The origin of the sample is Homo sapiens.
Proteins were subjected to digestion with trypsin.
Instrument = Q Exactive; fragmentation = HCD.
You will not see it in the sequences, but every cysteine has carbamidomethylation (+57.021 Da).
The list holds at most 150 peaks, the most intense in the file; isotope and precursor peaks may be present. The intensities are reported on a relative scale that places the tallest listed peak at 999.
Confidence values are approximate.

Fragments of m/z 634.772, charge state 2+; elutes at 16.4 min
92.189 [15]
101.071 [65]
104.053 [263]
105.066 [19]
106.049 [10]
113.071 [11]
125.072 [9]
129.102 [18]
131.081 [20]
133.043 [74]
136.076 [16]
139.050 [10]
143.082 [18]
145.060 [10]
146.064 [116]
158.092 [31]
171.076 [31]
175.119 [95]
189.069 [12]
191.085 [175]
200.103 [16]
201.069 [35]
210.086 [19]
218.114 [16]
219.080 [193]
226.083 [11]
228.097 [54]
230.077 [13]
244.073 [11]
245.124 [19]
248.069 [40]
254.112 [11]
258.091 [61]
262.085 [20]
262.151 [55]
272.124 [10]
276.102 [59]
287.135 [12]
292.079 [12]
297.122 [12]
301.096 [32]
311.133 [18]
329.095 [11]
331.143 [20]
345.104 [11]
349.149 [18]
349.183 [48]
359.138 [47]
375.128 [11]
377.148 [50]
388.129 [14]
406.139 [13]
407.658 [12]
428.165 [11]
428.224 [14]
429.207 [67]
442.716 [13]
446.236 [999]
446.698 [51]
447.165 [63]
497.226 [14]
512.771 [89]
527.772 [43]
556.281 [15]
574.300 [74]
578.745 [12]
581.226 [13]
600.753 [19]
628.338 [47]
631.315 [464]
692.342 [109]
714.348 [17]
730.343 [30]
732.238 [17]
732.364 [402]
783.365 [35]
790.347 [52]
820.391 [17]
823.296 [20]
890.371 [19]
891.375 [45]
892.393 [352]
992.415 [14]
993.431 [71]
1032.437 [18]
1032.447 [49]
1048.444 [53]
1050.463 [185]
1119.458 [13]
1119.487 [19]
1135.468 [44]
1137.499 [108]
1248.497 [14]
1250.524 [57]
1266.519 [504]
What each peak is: 175.119: y1; 262.151: y2; 349.183: y3; 446.236: y4; 574.300: y5; 631.315: y6; 732.364: y7; 892.393: y8; 446.698: y8++; 497.226: y9++; 1050.463: y10; 1137.499: y11; 219.080: b2; 276.102: b3; 377.148: b4; 158.092: y1-NH3; 245.124: y2-NH3; 428.224: y4-H2O; 429.207: y4-NH3; 556.281: y5-H2O; 714.348: y7-H2O; 1032.447: y10-H2O; 1119.487: y11-H2O; 201.069: b2-H2O; 258.091: b3-H2O; 359.138: b4-H2O; 191.085: a2; 145.060: int. SG; 244.073: int. TC-H2O; 254.112: int. PSS-H2O; 262.085: int. TC; 272.124: int. PSS; 287.135: int. TGQ; 406.139: int. SGTC; 447.165: int. CTGQ; 101.071: immonium Q; 104.053: immonium M; 133.043: immonium C(cam)
Peptide matches:
* MSGTCTGQPSSR: 99%
Mods: only the fixed ones | Elemental formula: C47H81N17O20S2 | Matched intensity: 68% | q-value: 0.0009 | Protein's organism: Homo sapiens